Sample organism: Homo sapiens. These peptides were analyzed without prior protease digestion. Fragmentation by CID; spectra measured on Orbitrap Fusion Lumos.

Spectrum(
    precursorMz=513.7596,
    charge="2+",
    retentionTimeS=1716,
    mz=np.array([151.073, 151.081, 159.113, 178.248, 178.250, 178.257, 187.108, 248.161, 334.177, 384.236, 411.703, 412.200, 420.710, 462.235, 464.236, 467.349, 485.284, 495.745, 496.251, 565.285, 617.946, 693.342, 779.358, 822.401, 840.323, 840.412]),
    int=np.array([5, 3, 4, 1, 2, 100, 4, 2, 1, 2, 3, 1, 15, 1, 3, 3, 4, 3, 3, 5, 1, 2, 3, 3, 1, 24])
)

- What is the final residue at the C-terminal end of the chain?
  Lysine, symbol K.

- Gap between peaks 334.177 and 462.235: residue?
  The peaks are 128.058 apart, matching glutamine (Q) with residue mass 128.059.

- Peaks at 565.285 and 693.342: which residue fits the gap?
  The gap is 128.057, which matches glutamine (Q), residue mass 128.059.

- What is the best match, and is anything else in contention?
  SVFQTTDTK - very high, 99%

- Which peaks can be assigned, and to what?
  y2+ at 248.161 | y4+ at 464.236 | y5+ at 565.285 | y6+ at 693.342 | y7+ at 840.412 | y7++ at 420.710 | b2+ at 187.108 | b3+ at 334.177 | b4+ at 462.235 | b7+ at 779.358 | y7-H2O+ at 822.401 | y7-H2O++ at 411.703 | y7-NH3++ at 412.200 | a2+ at 159.113